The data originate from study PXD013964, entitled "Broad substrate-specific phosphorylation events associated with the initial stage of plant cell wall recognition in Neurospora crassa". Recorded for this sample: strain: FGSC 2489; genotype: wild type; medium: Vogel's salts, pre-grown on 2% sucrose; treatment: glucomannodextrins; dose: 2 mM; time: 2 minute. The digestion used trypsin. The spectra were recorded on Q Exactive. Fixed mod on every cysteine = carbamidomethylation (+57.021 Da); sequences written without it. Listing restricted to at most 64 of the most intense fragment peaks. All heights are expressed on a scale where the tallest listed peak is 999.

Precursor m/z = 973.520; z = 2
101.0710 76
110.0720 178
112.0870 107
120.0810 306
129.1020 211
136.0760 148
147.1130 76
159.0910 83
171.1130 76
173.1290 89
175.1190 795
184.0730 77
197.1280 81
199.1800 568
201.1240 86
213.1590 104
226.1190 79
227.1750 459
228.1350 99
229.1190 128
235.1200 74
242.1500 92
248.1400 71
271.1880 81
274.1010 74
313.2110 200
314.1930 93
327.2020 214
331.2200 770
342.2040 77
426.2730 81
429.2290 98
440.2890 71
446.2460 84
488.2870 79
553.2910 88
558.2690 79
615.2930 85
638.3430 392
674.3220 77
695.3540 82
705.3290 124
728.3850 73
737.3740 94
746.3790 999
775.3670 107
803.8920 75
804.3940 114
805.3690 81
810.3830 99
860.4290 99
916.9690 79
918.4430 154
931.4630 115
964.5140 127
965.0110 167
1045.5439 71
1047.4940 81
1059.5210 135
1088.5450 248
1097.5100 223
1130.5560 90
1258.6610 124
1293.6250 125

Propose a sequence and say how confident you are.
1. LLLDSEGLGLNVFEDRR (high)

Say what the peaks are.
R-NH3 immonium	112.09
F immonium	120.08
int. GL	171.11
y(1)	175.12
a(2)	199.18
int. LD-CO	201.12
b(2)	227.18
int. LN	228.14
int. LD	229.12
int. SEG	274.10
y(2)-H2O	313.21
y(2)-NH3	314.19
int. LNV	327.20
y(2)	331.22
int. LLD	342.20
y(3)	446.25
y(9)++	553.29
y(11)++	638.34
y(5)-NH3	705.33
b(7)	728.39
y(13)-H2O++	737.37
y(13)++	746.38
y(14)++	803.89
y(6)-NH3	804.39
y(15)++	860.43
y(16)++	916.97
y(7)-NH3	918.44
p-H2O++	964.51
p-NH3++	965.01
y(9)-NH3	1088.55
y(11)-NH3	1258.66

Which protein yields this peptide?
Prohibitin (NCU03310, Q7SEN4), residues 290 to 306.

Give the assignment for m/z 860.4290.
m/z 860.4290: y(15)++, the last 15 residues (LDSEGLGLNVFEDRR), charge 2+.